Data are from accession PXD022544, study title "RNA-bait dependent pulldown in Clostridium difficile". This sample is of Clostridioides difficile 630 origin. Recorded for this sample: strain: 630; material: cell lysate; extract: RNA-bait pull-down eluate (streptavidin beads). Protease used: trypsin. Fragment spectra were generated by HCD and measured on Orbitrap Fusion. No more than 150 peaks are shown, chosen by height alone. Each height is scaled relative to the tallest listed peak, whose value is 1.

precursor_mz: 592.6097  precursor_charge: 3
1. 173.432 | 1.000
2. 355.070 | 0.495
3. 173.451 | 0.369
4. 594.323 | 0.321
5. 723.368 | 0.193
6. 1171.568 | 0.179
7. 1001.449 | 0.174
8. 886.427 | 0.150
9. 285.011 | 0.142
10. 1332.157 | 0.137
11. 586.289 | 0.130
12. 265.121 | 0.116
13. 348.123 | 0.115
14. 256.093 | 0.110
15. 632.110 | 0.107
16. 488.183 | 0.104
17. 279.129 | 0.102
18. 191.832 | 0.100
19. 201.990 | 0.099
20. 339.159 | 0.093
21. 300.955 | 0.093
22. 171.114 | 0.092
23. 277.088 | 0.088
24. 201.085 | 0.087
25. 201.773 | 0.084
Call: ASM(ox)EAVGLDYEGFKDK, very likely
Error: -0.6 ppm; Backbone bonds with an ion: 5 of 15; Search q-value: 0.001; Order not shown by the fragments: A1-V6, G7-L8, G12-K16
Peaks accounted for:
348.123  int. M(ox)EA
488.183  b5-H2O
586.289  y10(2+)
594.323  y5
723.368  y6
886.427  y7
1001.449  y8
1171.568  y10